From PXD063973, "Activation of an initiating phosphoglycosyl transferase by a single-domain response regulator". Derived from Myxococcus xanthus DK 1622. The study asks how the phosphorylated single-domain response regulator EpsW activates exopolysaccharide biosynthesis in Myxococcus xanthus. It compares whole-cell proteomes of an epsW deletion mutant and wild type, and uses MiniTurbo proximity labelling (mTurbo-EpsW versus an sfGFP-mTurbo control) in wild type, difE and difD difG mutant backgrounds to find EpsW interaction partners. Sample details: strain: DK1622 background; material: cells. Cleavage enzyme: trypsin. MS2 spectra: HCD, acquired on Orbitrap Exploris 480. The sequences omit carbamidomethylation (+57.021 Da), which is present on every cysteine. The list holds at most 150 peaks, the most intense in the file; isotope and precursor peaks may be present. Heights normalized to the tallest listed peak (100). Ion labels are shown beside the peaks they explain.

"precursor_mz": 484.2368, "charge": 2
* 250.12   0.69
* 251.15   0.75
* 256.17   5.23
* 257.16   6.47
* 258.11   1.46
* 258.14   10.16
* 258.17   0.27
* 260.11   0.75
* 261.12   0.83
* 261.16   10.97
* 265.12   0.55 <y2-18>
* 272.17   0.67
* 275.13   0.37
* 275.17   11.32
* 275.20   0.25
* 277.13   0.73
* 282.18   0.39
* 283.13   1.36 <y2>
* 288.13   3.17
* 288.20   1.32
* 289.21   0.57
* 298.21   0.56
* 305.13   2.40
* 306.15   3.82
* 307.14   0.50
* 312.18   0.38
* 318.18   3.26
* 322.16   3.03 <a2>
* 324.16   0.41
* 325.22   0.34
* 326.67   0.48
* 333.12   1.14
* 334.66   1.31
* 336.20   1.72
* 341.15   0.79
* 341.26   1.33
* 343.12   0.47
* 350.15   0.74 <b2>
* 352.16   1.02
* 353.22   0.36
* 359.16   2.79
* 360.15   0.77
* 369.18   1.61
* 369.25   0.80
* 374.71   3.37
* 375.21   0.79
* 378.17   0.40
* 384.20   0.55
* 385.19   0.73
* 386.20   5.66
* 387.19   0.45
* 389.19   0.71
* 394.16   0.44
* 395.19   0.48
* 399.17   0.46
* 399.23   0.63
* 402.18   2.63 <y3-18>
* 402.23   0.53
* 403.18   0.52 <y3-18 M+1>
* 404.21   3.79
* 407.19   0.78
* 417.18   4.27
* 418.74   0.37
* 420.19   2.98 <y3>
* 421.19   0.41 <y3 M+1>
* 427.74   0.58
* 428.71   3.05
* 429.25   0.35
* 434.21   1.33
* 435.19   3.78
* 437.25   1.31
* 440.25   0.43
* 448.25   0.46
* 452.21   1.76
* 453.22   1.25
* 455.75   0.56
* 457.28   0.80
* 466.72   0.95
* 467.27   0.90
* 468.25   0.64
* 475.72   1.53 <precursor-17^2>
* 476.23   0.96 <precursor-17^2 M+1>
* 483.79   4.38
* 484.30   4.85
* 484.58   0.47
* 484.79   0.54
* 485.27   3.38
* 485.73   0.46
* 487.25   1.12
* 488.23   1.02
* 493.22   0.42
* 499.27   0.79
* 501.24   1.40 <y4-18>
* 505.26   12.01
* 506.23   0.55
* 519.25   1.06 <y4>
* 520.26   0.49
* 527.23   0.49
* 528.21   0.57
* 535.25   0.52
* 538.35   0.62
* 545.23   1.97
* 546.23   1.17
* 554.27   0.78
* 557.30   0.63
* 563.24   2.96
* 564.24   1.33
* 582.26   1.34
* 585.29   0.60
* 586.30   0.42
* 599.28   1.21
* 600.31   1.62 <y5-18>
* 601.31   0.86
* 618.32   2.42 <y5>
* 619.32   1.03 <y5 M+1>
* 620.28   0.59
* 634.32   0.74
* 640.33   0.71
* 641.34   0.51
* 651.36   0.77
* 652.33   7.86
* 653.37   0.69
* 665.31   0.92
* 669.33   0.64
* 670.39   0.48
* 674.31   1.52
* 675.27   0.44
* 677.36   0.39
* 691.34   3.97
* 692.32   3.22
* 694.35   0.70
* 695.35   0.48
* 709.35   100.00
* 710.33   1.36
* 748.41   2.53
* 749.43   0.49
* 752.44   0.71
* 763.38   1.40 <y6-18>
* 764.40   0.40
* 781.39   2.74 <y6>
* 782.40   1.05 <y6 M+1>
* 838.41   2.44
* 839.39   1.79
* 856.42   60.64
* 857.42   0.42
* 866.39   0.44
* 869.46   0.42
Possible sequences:
1) WYVVHTY: 0.90
Theoretical neutral mass: 966.4600 Da
Error: -0.9 ppm
Intensity explained: 7%
Bond coverage: 5 of 6
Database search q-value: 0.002
Species: Myxococcus xanthus
Observed mass: 966.459 Da